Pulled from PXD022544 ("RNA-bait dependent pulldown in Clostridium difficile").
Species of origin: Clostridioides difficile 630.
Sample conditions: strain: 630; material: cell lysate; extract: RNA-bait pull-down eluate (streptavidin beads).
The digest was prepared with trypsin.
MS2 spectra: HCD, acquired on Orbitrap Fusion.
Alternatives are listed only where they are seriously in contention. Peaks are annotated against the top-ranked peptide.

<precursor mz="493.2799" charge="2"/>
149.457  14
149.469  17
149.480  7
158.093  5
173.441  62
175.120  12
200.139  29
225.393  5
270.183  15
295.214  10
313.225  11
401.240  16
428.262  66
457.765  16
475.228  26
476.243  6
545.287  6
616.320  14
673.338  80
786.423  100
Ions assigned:
  175.120 y(1)+ +R
  545.287 y(4)+ +QQN
  616.320 y(5)+ +A
  673.338 y(6)+ +G
  786.423 y(7)+ +L
  457.765 y(8)++ +K
  200.139 b(2)+ +AK
  313.225 b(3)+ +L
  158.093 y(1)-NH3+
  295.214 b(3)-H2O+
Call: AKLGAQQNR
ID confidence: 0.99
Also possible: none
Modified residues: none; Elemental formula: C40H72N16O13; Calculated mass: 984.5465 Da; Mass error: -1.2 ppm; Explained intensity: 55%; Backbone bonds with an ion: 6 of 8; Protein's organism: Clostridioides difficile; Order not fixed by the main ion series: Q6-N8